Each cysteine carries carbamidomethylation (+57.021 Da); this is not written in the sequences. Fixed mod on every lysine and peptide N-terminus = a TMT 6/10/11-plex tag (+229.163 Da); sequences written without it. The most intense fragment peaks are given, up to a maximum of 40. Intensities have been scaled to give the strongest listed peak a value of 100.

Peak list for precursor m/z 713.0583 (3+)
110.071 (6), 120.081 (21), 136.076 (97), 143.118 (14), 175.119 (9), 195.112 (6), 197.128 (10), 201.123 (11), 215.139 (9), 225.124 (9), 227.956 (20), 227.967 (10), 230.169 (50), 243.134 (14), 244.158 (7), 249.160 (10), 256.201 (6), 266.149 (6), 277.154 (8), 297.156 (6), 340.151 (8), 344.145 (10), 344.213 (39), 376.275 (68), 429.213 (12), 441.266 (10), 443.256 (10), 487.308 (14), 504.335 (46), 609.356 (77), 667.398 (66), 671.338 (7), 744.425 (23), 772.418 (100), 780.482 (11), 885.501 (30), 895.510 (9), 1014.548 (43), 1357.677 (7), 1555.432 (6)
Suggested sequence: NPPAYLELDDLYQK
Confidence in the match: confident
Modifications: only the fixed ones | Calculated monoisotopic mass: 2136.1509 Da | Matched intensity: 85% | Bonds covered: 11 of 13 | Order not fixed by the main ion series: P3-A4, L8-D9
Peak annotations: 136.076: imm. Y; 195.112: int(PP); 215.139: int(LE-CO); 225.124: int(LE-H2O); 230.169: whole tag; 243.134: int(LE); 244.158: y2-NH3(2+); 249.160: int(YL-CO); 266.149: int(PPA); 277.154: int(YL); 344.145: int(LDD); 344.213: b1; 376.275: y1; 429.213: int(PPAY); 441.266: b2; 487.308: y2-NH3; 504.335: y2; 609.356: b4; 667.398: y3; 671.338: int(PPAYLE); 744.425: a5; 772.418: b5; 780.482: y4; 885.501: b6; 895.510: y5; 1014.548: b7; 1357.677: b10

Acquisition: Biological source: Drosophila melanogaster. Sample details: material: embryos; time: 18-24 h after egg laying; extract: anti-HA immunoprecipitation; mixed conditions: BRWD3-HA IP and Oregon-R control IP, 3 replicates each. For digestion, trypsin was used. MS2 spectra: HCD, acquired on Orbitrap Fusion.